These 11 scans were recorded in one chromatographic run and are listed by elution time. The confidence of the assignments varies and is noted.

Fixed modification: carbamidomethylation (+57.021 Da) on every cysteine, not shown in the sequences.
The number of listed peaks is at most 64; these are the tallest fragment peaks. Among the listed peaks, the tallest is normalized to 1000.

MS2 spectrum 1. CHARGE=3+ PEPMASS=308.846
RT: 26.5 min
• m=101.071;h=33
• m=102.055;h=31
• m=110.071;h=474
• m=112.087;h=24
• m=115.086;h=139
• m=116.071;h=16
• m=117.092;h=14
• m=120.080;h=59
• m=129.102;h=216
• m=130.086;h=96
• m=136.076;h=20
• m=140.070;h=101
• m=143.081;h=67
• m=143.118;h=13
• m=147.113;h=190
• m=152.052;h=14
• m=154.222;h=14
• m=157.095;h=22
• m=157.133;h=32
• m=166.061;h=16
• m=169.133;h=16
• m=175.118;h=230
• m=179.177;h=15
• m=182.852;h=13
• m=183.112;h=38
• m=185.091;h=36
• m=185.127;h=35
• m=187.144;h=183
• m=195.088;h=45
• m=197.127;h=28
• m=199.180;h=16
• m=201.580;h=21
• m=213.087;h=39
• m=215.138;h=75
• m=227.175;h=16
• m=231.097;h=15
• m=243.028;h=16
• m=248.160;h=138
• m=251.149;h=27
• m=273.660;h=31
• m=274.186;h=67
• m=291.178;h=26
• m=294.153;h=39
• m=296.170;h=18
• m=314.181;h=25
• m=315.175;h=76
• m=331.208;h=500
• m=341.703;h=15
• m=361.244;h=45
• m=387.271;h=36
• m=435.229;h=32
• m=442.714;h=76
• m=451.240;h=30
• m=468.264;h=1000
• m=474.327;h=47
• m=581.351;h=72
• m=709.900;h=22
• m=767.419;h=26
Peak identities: y1 at 175.118, y2 at 274.186, y3 at 331.208, y4 at 468.264, y5 at 581.351, y5++ at 291.178, y6++ at 341.703, y3-NH3 at 314.181, y4-NH3 at 451.240, a2 at 215.138, internal-GV-CO at 129.102, internal-GV at 157.095, internal-HG at 195.088, internal-ET-H2O at 213.087, internal-ET at 231.097, internal-LH at 251.149, internal-HGV at 294.153, imm E at 102.055, imm H at 110.071, imm R-NH3 at 112.087
Leading candidate: IETLHGVR - high

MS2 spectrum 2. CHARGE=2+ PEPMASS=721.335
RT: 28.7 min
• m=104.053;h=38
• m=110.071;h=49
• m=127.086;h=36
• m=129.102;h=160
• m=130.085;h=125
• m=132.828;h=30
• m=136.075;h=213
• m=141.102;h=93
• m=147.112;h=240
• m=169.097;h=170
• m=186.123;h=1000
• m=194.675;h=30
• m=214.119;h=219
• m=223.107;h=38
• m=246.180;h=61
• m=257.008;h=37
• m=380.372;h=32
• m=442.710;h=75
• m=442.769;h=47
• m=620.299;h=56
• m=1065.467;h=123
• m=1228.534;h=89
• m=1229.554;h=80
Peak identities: y1 at 147.112, y2 at 246.180, y5 at 620.299, y10 at 1228.534, b2 at 214.119, b9 at 1065.467, y1-H2O at 129.102, y1-NH3 at 130.085, a2 at 186.123, imm M at 104.053, imm Y at 136.075
Leading candidate: NVYSDKDNEMVK - fairly high

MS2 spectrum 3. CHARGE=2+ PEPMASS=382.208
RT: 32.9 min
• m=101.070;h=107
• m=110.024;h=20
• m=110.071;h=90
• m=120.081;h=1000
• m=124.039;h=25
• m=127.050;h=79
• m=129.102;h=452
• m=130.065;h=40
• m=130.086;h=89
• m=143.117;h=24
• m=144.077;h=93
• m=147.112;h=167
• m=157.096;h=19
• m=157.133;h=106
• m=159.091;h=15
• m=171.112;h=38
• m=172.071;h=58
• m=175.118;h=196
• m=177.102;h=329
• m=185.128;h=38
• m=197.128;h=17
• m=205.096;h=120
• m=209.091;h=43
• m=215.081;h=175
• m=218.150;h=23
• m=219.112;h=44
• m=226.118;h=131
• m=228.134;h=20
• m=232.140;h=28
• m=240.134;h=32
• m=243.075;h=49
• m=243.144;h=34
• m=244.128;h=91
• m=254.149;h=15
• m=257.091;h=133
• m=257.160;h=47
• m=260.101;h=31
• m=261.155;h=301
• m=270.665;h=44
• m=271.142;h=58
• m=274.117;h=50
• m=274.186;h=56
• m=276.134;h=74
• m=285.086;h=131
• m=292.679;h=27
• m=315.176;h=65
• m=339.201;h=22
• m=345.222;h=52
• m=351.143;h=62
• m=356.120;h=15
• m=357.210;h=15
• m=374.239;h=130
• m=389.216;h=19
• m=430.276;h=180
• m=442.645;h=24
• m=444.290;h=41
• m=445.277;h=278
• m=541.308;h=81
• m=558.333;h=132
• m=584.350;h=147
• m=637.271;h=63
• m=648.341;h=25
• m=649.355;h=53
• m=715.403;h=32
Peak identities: y1 at 147.112, y2 at 261.155, y3 at 374.239, y4 at 445.277, b2 at 172.071, y1-H2O at 129.102, y1-NH3 at 130.086, y2-H2O at 243.144, y2-NH3 at 244.128, y3-NH3 at 357.210, a2 at 144.077, internal-GFA at 276.134, internal-GFAL at 389.216, imm F at 120.081
Leading candidate: NGFALNK - high

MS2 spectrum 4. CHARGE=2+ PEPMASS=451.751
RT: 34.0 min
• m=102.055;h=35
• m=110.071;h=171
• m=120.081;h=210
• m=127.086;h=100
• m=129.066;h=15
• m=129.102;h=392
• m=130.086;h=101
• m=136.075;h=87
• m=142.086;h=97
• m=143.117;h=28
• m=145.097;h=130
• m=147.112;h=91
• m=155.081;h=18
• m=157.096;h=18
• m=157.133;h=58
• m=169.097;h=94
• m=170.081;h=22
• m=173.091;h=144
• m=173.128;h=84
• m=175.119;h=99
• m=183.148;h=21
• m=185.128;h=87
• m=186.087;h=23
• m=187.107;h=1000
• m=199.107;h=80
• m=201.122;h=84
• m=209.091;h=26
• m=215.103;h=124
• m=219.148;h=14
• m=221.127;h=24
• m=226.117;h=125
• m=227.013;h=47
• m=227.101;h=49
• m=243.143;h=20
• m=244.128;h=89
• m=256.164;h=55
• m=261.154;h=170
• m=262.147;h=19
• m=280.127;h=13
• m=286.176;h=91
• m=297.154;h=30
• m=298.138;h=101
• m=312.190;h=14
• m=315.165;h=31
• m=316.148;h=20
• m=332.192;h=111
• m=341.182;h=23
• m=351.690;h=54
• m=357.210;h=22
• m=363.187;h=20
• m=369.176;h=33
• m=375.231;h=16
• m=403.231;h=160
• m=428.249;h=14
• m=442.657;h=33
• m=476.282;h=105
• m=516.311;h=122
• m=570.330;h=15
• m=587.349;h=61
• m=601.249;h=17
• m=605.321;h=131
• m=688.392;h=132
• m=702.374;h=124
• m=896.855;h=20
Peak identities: y1 at 147.112, y2 at 261.154, y3 at 332.192, y4 at 403.231, y5 at 516.311, y6 at 587.349, y7 at 688.392, b2 at 215.103, b3 at 316.148, y1-H2O at 129.102, y1-NH3 at 130.086, y2-H2O at 243.143, y2-NH3 at 244.128, y3-NH3 at 315.165, y6-NH3 at 570.330, b3-H2O at 298.138, b4-H2O at 369.176, a2 at 187.107, internal-TA-CO at 145.097, internal-TA-H2O at 155.081, internal-AL-CO at 157.133, internal-TA at 173.091, internal-VT-CO at 173.128, internal-AL at 185.128, internal-AN at 186.087, internal-VT at 201.122, internal-ALA at 256.164, internal-TAL at 286.176, internal-TALA at 357.210
Leading candidate: DVTALAANK - high

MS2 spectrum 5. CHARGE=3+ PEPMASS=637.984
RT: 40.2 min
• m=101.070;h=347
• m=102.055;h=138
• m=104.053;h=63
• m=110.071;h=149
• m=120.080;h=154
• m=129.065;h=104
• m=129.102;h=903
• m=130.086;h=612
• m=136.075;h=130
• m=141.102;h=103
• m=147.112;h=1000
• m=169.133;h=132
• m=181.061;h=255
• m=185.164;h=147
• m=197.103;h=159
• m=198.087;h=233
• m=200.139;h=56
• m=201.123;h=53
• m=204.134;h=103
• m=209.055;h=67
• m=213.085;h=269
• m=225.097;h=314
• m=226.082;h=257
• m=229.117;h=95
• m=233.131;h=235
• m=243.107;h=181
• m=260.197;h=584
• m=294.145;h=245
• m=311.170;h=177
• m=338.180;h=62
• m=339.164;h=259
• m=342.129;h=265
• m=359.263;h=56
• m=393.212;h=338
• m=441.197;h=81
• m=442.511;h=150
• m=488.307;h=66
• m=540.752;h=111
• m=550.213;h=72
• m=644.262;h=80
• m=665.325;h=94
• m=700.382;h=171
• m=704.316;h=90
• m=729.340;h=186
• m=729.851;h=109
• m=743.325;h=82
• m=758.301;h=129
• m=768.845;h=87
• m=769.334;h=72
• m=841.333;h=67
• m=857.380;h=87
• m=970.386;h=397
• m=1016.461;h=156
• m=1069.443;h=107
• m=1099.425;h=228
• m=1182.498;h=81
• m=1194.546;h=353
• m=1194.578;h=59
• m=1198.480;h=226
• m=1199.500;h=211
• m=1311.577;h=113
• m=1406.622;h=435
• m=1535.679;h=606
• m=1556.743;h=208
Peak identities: y1 at 147.112, y2 at 260.197, y3 at 359.263, y4 at 488.307, y6 at 700.382, y12++ at 729.340, y13 at 1556.743, b2 at 243.107, y1-H2O at 129.102, y1-NH3 at 130.086, b2-H2O at 225.097, b2-NH3 at 226.082, b3-H2O at 338.180, b3-NH3 at 339.164, b9-H2O++ at 540.752, b10-H2O at 1194.546, b12-H2O at 1406.622, b12-NH3++ at 704.316, b13-H2O at 1535.679, a1 at 101.070, internal-VE-CO at 201.123, internal-PD at 213.085, internal-VE at 229.117, internal-PDE at 342.129, internal-PDEV at 441.197, imm E at 102.055
Leading candidate: QNLVENREDNPDEVLK - high

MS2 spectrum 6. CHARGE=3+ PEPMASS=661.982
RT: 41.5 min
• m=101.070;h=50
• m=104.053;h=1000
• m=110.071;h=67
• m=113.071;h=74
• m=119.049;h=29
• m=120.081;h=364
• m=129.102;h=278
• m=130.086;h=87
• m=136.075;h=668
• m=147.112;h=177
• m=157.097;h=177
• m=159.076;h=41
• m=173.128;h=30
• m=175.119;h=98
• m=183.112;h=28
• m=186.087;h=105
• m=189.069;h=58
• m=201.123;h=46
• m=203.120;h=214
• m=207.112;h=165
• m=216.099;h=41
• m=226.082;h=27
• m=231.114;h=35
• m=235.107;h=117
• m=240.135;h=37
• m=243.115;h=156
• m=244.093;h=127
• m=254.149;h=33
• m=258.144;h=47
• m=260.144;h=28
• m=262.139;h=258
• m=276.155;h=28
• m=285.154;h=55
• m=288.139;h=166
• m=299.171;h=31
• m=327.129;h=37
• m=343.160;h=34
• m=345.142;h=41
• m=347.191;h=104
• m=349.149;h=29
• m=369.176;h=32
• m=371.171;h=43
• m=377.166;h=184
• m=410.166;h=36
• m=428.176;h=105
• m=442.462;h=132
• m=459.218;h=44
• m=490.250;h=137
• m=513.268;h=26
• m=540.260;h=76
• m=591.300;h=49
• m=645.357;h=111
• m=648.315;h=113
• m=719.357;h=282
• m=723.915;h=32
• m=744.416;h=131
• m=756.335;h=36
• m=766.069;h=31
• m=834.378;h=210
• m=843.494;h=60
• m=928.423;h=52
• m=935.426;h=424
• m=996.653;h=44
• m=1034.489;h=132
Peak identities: y1 at 175.119, y5 at 540.260, y7 at 756.335, y9 at 928.423, b2 at 258.144, b2-H2O at 240.135, imm Q at 101.070, imm H at 110.071, imm F at 120.081
Leading candidate: KEFGQATFFTATDGNHGR - fairly high
Probably mixed in: VGMVTDAGTIDDK [z=2] - y1 at 147.112, b2 at 157.097, y2 at 262.139, b3 at 288.139, y3 at 377.166, y4 at 490.250, y5 at 591.300, y6 at 648.315, y7 at 719.357, y8 at 834.378, y9 at 935.426, y10 at 1034.489

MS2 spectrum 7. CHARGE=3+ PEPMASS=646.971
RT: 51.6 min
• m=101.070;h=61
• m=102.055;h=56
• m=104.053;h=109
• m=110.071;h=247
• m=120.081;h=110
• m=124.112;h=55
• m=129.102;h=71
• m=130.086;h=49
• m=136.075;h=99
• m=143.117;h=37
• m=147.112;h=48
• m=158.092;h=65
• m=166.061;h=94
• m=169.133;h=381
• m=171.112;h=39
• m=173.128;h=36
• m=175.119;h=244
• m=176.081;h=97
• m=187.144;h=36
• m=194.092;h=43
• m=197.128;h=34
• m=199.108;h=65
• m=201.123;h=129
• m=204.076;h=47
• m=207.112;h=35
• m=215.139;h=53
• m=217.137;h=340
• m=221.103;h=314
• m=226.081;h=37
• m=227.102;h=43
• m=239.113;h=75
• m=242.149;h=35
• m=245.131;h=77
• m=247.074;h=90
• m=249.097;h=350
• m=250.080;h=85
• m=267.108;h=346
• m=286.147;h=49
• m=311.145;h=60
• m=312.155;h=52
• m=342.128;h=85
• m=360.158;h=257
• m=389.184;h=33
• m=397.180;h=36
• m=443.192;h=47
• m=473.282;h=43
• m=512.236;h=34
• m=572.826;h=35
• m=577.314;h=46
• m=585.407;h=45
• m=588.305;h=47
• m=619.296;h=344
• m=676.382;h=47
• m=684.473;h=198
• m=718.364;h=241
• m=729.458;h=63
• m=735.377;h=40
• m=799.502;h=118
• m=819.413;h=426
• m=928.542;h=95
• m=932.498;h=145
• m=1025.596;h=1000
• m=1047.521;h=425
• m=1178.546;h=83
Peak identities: y1 at 175.119, b2 at 171.112, b3 at 242.149, y1-NH3 at 158.092, a2 at 143.117, imm Q at 101.070, imm E at 102.055, imm M at 104.053, imm F at 120.081, imm Y at 136.075
Leading candidate: AVAQMPSGDPTFAAEQYR - low
Probably mixed in: IMDITVGMQQR [z=2] - b2 at 245.131, b3 at 360.158, y5 at 619.296, y6 at 718.364, y7 at 819.413, y8 at 932.498, y9 at 1047.521

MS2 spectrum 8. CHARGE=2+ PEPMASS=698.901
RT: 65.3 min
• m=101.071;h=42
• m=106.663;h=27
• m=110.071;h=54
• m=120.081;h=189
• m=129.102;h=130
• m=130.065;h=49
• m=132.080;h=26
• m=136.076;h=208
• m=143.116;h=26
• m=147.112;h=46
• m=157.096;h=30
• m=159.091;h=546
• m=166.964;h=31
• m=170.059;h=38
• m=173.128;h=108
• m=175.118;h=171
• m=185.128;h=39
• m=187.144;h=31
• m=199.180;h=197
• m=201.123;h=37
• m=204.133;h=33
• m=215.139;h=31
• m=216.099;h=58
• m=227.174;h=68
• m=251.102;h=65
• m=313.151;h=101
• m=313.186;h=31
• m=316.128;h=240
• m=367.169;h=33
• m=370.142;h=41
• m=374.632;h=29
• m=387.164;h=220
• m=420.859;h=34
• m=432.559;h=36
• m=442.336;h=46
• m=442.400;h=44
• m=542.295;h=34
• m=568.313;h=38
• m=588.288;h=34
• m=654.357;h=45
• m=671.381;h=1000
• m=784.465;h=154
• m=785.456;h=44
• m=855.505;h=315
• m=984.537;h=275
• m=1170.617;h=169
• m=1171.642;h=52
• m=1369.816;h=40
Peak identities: y1 at 175.118, y6 at 671.381, y7 at 784.465, y8 at 855.505, y9 at 984.537, y10 at 1170.617, b2 at 227.174, b4 at 542.295, y6-NH3 at 654.357, a2 at 199.180, internal-AI at 185.128, internal-SQ at 216.099, internal-PSQ at 313.151, internal-QIA at 313.186, internal-WE at 316.128, internal-WEA at 387.164, imm Q at 101.071, imm W at 159.091
Leading candidate: LIWEAIPSQIAR - high

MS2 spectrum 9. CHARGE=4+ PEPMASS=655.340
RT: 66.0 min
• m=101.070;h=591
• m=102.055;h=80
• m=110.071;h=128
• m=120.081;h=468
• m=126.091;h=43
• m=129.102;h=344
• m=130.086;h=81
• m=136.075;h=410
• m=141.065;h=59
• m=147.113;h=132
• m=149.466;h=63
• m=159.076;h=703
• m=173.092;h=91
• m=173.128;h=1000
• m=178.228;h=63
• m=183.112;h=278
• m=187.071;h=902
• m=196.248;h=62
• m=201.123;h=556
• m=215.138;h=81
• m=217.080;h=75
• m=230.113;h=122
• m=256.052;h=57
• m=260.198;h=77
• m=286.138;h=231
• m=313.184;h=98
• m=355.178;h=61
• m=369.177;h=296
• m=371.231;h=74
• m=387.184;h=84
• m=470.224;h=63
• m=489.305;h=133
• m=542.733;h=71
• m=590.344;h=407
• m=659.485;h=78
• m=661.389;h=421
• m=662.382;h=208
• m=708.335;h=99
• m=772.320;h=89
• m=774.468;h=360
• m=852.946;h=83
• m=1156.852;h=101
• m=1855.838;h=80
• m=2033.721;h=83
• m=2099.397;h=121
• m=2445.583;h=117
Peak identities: y1 at 147.113, y2 at 260.198, y4 at 489.305, y5 at 590.344, y6 at 661.389, y7 at 774.468, b2 at 187.071, b3 at 286.138, b4 at 387.184, y1-H2O at 129.102, y1-NH3 at 130.086, y3-NH3 at 371.231, b4-H2O at 369.177, a2 at 159.076, internal-AT at 173.092, internal-VT-CO at 173.128, internal-VT-H2O at 183.112, internal-VT at 201.123, internal-TQ at 230.113, internal-QLA at 313.184, imm Q at 101.070, imm E at 102.055, imm H at 110.071, imm F at 120.081
Leading candidate: DAVTVTGTVTEHAFDATQLATTQIK - fairly high

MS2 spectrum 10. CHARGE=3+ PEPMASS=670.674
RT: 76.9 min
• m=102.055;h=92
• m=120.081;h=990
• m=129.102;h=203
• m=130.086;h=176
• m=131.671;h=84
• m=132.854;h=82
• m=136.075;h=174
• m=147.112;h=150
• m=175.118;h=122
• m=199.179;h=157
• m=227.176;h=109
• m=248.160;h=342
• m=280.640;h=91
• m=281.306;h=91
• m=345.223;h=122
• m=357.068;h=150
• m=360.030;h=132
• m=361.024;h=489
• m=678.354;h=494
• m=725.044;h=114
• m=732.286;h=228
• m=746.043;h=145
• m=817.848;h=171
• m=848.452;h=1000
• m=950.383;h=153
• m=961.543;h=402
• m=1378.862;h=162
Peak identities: y1 at 175.118, y3 at 345.223, y6 at 678.354, y8 at 848.452, y9 at 961.543, imm E at 102.055, imm F at 120.081
Leading candidate: M[Oxidation]DVQQNFAVIGLGEFGIR - fairly high

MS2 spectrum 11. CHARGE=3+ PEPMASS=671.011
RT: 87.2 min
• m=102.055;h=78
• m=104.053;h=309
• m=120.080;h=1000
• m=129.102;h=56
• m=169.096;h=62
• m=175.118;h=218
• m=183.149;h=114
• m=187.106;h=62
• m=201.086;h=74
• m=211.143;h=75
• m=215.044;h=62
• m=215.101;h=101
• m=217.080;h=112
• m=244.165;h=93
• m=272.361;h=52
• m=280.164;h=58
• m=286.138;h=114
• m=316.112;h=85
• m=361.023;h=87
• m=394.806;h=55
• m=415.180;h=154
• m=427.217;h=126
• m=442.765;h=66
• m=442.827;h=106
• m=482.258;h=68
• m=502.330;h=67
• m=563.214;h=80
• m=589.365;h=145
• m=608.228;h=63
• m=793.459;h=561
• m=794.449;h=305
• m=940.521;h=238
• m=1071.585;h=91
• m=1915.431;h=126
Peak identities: y1 at 175.118, y4 at 502.330, y5 at 589.365, y7 at 793.459, y8 at 940.521, b2 at 215.101, b3 at 286.138, b4 at 415.180, a2 at 187.106, internal-PL-CO at 183.149, internal-AE at 201.086, internal-PL at 211.143, internal-SE at 217.080, internal-DAE at 316.112, internal-PLSE at 427.217, imm E at 102.055, imm M at 104.053, imm F at 120.080
Leading candidate: VDAEVPLSEMFGFSTILR - high

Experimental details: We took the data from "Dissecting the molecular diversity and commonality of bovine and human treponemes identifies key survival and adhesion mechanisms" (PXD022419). Recorded for this sample: material: cell pellet. Cleavage enzyme: trypsin. Acquisition instrument: Q Exactive.